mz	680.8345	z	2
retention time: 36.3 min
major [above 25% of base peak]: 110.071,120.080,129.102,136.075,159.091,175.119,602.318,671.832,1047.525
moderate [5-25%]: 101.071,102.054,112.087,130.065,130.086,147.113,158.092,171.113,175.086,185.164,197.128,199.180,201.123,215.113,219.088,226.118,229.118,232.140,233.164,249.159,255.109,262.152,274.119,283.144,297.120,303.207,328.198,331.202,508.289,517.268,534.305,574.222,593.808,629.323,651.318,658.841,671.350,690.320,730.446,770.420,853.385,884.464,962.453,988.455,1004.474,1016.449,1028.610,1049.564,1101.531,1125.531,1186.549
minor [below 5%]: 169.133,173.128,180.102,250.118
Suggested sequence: (+42.01)-DRYNVYYLGR
Probability correct: 75%
Precursor neutral mass: 1359.654 Da
Matched peaks: 112.09 [Imm-R-NH3], 136.08 [Imm-Y], 158.09 [y1-NH3], 171.11 [int. LG], 175.12 [y1], 215.11 [y2-NH3], 232.14 [y2], 297.12 [b2-NH3], 328.20 [y3-NH3], 508.29 [y4], 574.22 [b4-NH3], 593.81 [y9-NH3^2], 602.32 [y9^2], 671.35 [y5], 671.83 [prec-H2O^2], 690.32 [b5], 770.42 [y6], 853.39 [b6], 884.46 [y7], 988.46 [a7], 1016.45 [b7], 1047.53 [y8], 1186.55 [b9]

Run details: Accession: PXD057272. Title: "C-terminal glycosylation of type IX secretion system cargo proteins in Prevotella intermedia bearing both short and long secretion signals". The sample originates from Prevotella intermedia ATCC 25611 = DSM 20706. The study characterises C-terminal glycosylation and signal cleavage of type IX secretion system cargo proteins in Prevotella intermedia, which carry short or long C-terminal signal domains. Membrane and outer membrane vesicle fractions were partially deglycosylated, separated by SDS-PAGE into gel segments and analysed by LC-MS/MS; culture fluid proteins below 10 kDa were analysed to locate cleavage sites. Conditions of this sample: strain: ATCC 25611; medium: brain-heart infusion and tryptic soy broth with hemin, vitamin K and cysteine; time: 24 h growth. enzyme=trypsin. For these measurements the instrument was Orbitrap Fusion Lumos.